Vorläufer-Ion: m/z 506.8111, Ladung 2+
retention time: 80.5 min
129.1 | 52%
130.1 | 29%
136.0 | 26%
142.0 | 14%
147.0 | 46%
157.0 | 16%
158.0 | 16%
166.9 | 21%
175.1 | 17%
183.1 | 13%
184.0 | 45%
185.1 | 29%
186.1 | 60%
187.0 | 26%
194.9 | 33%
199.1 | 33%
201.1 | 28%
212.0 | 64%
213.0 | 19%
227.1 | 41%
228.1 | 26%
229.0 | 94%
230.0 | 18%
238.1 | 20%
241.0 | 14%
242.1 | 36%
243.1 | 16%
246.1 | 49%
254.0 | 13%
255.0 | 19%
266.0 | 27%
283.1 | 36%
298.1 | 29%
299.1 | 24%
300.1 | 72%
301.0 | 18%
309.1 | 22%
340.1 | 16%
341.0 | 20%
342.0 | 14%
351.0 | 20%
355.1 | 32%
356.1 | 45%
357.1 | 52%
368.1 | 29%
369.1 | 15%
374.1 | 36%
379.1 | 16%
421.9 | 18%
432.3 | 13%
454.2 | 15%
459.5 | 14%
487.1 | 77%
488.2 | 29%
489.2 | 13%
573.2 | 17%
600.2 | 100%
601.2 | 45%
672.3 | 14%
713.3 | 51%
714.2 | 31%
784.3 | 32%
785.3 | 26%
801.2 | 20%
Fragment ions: [(147.0, "y1 +K"), (487.1, "y4 +RPS"), (600.2, "y5 +L"), (713.3, "y6 +L"), (357.1, "y6++"), (784.3, "y7 +A"), (229.0, "b2 +DL"), (300.1, "b3 +A"), (201.1, "a2"), (488.2, "y4 isotope"), (601.2, "y5 isotope"), (714.2, "y6 isotope")]
Top candidate: DLALLRPSK
ID confidence: 0.99
Formula: C45H81N13O13; Monoisotopic mass: 1011.6077 Da; Precursor mass error: -0.0 ppm; Share of listed intensity explained: 33%; Protein match: Pecanex-like protein 3 (PCNX3, Q9H6A9); Residues: 385-393

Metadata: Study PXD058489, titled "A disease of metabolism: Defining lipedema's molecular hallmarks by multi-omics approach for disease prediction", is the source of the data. Sample organism: Homo sapiens. Experimental condition: run type: fraction series; material: subcutaneous adipose tissue; fraction: gel slice 1. Digestion enzyme: trypsin. The measurements were made on Orbitrap Fusion Lumos. Low-resolution MS/MS; allow 0.5 m/z on fragment masses.